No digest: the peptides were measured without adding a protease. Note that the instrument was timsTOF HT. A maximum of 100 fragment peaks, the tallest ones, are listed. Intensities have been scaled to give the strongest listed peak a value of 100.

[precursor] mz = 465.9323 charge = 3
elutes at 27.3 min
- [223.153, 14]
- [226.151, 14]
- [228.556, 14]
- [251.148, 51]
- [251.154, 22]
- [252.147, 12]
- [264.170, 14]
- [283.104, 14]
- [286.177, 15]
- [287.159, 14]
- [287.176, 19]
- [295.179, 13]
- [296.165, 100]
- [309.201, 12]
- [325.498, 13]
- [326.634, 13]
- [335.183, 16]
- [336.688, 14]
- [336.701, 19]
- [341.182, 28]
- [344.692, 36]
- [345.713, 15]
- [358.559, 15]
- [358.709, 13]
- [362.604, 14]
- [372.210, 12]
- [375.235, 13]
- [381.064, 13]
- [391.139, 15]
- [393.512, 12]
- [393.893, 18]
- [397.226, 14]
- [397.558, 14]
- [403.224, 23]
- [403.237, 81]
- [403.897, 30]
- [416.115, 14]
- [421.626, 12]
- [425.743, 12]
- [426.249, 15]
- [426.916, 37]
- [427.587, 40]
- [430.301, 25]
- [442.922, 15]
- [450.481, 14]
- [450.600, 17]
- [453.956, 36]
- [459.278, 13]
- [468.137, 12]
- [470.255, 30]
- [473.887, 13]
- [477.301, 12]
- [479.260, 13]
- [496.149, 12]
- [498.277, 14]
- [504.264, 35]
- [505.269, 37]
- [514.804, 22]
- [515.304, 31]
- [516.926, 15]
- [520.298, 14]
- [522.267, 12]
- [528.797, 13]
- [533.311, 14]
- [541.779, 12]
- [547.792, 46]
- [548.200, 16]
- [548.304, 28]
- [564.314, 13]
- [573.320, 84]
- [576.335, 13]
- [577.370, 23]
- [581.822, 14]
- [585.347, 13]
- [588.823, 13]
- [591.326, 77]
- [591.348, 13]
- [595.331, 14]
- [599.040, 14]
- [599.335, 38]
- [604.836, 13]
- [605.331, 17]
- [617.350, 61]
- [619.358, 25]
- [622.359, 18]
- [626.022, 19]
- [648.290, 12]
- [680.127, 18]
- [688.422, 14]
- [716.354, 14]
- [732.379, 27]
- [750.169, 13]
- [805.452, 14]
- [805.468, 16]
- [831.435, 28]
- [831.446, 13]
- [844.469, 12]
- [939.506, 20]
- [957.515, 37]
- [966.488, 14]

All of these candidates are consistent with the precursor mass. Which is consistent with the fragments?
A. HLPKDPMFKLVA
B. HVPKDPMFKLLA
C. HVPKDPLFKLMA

Choice A (HLPKDPMFKLVA).

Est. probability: 99%
Fragment matches:
223.153,a2
251.148,b2
287.159,b5-H2O^2
296.165,b5^2
341.182,internal-PKD
344.692,b6^2
403.237,y7^2
430.301,y4
459.278,b4-NH3
504.264,internal-PMFK
520.298,internal-MFKL
547.792,b9^2
564.314,y10-H2O^2
573.320,y10^2
577.370,y5
591.326,b5
595.331,b10-H2O^2
617.350,internal-PMFKL
805.468,y7
966.488,b8